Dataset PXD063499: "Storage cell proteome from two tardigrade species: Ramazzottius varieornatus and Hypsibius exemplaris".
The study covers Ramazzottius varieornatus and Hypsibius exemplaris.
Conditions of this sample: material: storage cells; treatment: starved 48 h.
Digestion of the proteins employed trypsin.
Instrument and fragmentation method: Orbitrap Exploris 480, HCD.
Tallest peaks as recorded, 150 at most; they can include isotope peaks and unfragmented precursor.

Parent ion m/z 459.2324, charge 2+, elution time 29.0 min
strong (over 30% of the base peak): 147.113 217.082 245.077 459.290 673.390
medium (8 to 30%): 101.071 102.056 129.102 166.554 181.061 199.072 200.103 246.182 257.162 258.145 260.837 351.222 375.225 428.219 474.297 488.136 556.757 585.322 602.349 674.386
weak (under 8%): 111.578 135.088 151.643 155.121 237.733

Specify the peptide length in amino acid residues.
The peptide has 8 residues.

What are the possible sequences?
DEAQVEVK
Estimated probability: 99%
Next best: none

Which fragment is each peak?
101.071 (imm. Q), 102.056 (imm. E), 129.102 (y1-18), 147.113 (y1), 200.103 (internal-AQ), 217.082 (a2), 245.077 (b2), 246.182 (y2), 375.225 (y3), 474.297 (y4), 585.322 (y5-17), 602.349 (y5), 673.390 (y6)

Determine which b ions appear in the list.
b2.

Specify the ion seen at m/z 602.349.
m/z 602.349 is due to y5, that is, the last 5 residues (QVEVK), charge 1+.

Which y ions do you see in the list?
y1, y2, y3, y4, y5 and y6.